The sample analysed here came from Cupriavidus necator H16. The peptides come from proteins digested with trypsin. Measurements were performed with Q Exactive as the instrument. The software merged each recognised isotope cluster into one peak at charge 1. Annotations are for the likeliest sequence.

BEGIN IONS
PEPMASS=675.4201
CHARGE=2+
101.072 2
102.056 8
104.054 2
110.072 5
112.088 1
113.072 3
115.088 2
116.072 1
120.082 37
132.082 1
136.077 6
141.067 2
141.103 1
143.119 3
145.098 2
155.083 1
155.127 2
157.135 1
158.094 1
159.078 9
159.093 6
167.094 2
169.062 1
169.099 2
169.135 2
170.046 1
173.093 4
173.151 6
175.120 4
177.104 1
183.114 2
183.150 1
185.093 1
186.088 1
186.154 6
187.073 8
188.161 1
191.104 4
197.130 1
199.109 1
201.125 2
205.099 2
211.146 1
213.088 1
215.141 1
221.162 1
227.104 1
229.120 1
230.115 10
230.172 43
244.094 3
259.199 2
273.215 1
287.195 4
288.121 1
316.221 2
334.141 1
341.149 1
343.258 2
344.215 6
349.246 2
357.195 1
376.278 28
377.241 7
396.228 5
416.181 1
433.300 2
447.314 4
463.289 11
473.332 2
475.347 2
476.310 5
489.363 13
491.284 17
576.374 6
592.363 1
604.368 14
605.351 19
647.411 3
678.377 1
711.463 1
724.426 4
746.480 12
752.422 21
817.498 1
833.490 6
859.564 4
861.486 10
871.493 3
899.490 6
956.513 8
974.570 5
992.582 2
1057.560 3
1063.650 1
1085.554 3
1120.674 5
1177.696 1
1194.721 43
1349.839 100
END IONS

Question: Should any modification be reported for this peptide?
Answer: Yes - a TMT 6/10/11-plex tag on the N-terminus and a TMT 6/10/11-plex tag on K8.

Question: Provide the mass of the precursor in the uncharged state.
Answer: 1348.826 Da. Working: subtract the proton mass 1.00728 from the m/z, then multiply by 2.

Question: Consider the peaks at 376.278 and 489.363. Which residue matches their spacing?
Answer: They sit 113.085 apart, and that matches leucine or isoleucine (L/I) (residue mass 113.084).

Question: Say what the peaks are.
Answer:
ion	m/z
y(1) +K[TMT6plex]	376.28
y(2) +L	489.36
y(4) +AW	746.48
y(5) +I	859.56
y(7) +GF	1063.65
b(1) +[TMT6plex]-G	287.20
b(2) +G	344.22
b(3) +F	491.28
b(4) +I	604.37
b(6) +AW	861.49
b(7) +L	974.57
a(1)	259.20
a(2)	316.22
a(3)	463.29
a(4)	576.37
a(6)	833.49
precursor	1349.84
imm. F	120.08
imm. W	159.09
whole tag	230.17

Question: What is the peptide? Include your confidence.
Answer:
1. [TMT6plex]-GGFIAWLK[TMT6plex]	almost certain, 98%